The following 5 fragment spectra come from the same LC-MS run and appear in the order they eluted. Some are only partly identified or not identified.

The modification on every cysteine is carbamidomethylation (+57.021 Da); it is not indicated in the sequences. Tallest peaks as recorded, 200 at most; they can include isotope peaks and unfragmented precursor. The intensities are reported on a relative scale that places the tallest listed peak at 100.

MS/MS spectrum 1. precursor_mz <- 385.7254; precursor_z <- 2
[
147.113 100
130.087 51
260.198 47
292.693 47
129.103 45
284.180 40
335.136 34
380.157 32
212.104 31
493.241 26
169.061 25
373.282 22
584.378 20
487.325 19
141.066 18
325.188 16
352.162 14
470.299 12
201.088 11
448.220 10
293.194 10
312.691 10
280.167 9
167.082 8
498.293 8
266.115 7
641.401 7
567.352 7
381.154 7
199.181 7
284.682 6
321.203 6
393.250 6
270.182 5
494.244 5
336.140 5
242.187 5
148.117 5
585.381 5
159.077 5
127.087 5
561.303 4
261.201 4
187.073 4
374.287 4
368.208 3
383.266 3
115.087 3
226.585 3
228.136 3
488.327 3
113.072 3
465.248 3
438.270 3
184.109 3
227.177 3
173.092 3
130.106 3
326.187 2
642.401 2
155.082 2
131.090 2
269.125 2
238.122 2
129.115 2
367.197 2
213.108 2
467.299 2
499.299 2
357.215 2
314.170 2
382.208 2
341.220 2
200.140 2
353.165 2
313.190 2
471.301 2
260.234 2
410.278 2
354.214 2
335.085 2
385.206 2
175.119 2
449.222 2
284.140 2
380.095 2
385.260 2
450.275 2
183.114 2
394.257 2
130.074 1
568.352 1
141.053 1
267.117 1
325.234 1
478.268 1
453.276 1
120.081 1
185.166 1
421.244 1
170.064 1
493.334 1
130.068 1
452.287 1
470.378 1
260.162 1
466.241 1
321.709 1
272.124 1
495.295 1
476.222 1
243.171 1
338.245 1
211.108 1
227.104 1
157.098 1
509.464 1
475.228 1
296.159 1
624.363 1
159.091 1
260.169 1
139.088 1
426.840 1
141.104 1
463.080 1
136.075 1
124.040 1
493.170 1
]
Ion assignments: 147.11 -> y1 +K; 260.20 -> y2 +L; 373.28 -> y3 +L; 487.33 -> y4 +N; 584.38 -> y5 +P; 292.69 -> y5 2+; 641.40 -> y6 +G; 321.20 -> y6 2+; 187.07 -> b2 +EG; 129.10 -> y1-H2O; 130.09 -> y1-NH3; 242.19 -> y2-H2O; 243.17 -> y2-NH3; 470.30 -> y4-NH3; 567.35 -> y5-NH3; 284.18 -> y5-NH3 2+; 312.69 -> y6-NH3 2+; 169.06 -> b2-H2O; 266.12 -> b3-H2O; 380.16 -> b4-H2O; 493.24 -> b5-H2O; 159.08 -> a2; 127.09 -> internal-GP-CO; 155.08 -> internal-GP; 184.11 -> internal-PN-CO; 199.18 -> internal-LL-CO; 200.14 -> internal-NL-CO; 212.10 -> internal-PN; 227.18 -> internal-LL; 228.14 -> internal-NL; 269.13 -> internal-GPN; 325.19 -> internal-PNL; 341.22 -> internal-NLL; 382.21 -> internal-GPNL; 438.27 -> internal-PNLL; 131.09 -> y1-NH3 isotope; 148.12 -> y1 isotope; 170.06 -> b2-H2O isotope; 213.11 -> internal-PN isotope; 261.20 -> y2 isotope; 267.12 -> b3-H2O isotope; 284.68 -> y5-NH3 2+ isotope; 293.19 -> y5 2+ isotope; 313.19 -> y6-NH3 2+ isotope; 374.29 -> y3 isotope; 471.30 -> y4-NH3 isotope; 488.33 -> y4 isotope; 494.24 -> b5-H2O isotope; 568.35 -> y5-NH3 isotope; 585.38 -> y5 isotope; 642.40 -> y6 isotope
Candidate: EGPNLLK, 95%
Precursor error: +3.7 ppm | Cleavages seen: 6 of 6 | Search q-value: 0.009 | Observed mass: 769.436 Da

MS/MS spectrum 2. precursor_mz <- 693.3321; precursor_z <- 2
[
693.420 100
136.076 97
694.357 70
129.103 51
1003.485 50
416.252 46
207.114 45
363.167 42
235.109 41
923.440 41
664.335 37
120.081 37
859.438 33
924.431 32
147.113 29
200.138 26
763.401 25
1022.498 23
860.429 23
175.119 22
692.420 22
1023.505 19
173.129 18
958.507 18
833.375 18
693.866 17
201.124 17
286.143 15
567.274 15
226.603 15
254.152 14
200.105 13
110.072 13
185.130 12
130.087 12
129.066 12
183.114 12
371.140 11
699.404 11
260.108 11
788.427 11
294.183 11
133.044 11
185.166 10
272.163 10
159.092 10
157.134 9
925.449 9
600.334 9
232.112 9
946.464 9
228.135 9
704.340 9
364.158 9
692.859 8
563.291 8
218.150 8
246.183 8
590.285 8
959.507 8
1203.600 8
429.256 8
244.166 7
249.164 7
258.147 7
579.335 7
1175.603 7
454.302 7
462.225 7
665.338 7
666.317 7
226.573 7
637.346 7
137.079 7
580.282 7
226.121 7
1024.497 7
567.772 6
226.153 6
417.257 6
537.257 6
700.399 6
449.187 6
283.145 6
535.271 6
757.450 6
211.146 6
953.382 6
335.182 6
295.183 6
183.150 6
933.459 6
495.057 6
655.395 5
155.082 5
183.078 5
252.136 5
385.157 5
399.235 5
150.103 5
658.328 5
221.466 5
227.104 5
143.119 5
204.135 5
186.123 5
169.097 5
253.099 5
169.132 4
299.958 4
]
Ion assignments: no assignments
Candidate: no confident match
Observed mass: 1384.650 Da

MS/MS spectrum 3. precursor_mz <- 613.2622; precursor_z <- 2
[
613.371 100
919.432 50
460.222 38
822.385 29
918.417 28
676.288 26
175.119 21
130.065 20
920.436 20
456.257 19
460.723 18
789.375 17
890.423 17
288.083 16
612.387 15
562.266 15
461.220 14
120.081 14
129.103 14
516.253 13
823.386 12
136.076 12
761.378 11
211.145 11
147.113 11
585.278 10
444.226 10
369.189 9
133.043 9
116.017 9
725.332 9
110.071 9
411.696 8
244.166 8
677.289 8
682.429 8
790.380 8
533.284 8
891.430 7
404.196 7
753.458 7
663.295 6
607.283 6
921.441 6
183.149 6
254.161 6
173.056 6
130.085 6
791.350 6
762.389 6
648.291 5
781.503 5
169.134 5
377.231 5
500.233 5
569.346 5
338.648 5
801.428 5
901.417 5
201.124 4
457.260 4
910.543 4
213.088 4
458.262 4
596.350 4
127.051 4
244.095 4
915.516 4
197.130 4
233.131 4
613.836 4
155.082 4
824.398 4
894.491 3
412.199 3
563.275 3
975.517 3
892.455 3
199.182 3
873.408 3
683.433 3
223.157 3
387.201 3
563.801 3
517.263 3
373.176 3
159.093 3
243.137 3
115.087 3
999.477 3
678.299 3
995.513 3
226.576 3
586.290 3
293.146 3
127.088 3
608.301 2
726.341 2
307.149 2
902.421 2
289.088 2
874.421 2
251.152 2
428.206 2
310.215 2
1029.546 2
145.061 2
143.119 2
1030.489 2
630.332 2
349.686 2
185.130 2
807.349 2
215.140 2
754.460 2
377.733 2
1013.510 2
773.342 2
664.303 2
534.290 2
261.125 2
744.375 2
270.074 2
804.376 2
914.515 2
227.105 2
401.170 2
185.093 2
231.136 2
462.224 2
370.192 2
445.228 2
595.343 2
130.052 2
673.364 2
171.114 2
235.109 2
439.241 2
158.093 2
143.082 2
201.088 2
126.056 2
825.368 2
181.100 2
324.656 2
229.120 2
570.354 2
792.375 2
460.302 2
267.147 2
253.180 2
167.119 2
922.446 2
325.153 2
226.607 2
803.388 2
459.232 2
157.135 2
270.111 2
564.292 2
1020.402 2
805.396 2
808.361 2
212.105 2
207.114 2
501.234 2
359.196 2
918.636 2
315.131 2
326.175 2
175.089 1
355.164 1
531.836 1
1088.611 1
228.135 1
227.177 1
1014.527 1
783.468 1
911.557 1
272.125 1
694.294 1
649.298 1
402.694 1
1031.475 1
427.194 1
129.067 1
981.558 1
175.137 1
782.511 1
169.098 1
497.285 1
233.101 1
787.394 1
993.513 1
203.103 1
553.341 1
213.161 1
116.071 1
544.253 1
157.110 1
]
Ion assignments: no assignments
Candidate: none found
Observed mass: 1224.510 Da

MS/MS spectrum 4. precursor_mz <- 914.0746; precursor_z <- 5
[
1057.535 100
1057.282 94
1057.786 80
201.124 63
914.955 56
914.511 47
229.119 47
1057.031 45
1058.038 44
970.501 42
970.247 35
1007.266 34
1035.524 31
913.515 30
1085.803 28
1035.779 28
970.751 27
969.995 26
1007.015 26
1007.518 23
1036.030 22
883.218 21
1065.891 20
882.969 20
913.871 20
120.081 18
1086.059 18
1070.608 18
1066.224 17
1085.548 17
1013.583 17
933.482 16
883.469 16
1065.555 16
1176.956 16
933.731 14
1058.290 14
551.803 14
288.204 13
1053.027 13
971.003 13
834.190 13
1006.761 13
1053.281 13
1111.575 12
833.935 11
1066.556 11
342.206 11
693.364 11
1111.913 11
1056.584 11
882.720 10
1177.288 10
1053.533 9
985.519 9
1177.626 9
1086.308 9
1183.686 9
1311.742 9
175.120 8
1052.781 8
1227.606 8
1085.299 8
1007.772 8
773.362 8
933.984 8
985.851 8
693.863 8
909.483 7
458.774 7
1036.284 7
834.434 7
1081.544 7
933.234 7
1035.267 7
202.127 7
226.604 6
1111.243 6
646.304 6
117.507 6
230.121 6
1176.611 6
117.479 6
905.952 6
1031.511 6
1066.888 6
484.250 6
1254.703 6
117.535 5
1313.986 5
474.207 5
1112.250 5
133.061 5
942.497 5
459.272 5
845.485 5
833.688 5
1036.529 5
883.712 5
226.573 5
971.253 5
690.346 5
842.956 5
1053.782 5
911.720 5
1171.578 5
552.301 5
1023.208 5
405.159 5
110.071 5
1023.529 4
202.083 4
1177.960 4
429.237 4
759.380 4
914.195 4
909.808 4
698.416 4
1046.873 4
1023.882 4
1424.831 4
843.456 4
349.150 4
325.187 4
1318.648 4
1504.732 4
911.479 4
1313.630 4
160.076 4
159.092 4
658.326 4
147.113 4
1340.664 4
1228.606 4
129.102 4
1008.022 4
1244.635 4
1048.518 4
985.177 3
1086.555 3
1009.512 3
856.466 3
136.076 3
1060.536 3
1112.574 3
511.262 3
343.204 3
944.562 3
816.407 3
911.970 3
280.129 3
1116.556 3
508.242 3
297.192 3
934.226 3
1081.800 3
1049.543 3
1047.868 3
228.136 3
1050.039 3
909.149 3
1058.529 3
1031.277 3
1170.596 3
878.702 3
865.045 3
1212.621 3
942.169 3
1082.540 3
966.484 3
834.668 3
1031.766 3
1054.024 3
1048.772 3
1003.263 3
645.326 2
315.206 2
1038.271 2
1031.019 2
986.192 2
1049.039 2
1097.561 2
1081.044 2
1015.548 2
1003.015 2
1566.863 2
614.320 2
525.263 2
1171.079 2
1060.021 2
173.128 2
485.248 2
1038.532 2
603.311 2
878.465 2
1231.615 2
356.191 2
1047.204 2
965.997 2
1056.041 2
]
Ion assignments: no assignments
Candidate: unassigned
Observed mass: 4565.337 Da

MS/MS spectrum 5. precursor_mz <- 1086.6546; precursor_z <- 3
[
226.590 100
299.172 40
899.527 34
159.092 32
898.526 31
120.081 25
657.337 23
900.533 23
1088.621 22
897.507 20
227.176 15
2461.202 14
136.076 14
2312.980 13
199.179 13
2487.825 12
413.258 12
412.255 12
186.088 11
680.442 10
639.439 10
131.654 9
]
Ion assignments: 897.51 -> y8; 186.09 -> b2 +GQ; 299.17 -> b3 +L; 412.26 -> b4 +L; 413.26 -> internal-LLW; 136.08 -> immonium Y; 159.09 -> immonium W
Candidate: GQLLLIVVTPALLWVLYNILQPALNQINK, 60%
Observed mass: 3256.942 Da

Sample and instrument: Sample from Arabidopsis thaliana. The study asks how state transitions affect thylakoid protein turnover in Arabidopsis. In vivo 15N labelling was used to measure turnover rates in wild type Col-0 and in stn7-1 and tap38-1 knockout mutants, which are locked in State I and State II respectively. Only two wild-type runs, at labelling time points T0 and T1, are present here. The sample: strain: Col-0; genotype: wild type; treatment: 15N metabolic labelling. The digesting enzyme was trypsin. Fragmentation was carried out by HCD, with Orbitrap Exploris 240 as the instrument.